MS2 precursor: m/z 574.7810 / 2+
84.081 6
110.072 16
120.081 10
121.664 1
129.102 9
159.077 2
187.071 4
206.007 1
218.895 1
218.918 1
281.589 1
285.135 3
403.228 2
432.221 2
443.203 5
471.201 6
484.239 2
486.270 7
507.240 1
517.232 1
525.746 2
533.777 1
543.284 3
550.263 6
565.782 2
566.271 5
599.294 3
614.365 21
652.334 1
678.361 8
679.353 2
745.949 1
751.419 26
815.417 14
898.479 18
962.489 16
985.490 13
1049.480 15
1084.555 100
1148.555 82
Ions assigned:
403.23 → y3+
550.26 → y4+
678.36 → y5+
815.42 → y6+
962.49 → y7+
187.07 → b2+
471.20 → b4+
599.29 → b5+
486.27 → y4-CH4SO+
614.37 → y5-CH4SO+
751.42 → y6-CH4SO+
443.20 → b7-NH3++
507.24 → b8-H2O++
159.08 → a2+
566.27 → prec-NH3++
1148.56 → prec+
84.08 → immonium K-NH3
110.07 → immonium H
120.08 → immonium F
Suggested sequence: GEFHKM[Oxidation]REV
Reliability: 99%
Molecular formula: C49H77N15O15S | Calculated mass: 1147.5444 Da | Intensity explained: 57% | Species: Homo sapiens | Neutral mass: 1147.547 Da

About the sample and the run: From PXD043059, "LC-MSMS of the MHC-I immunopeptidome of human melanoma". Sample from Homo sapiens. The sample: extract: MHC class I immunoprecipitated peptides. The peptides went into the measurement without being digested by a protease. Mass spectrometer used: orbitrap.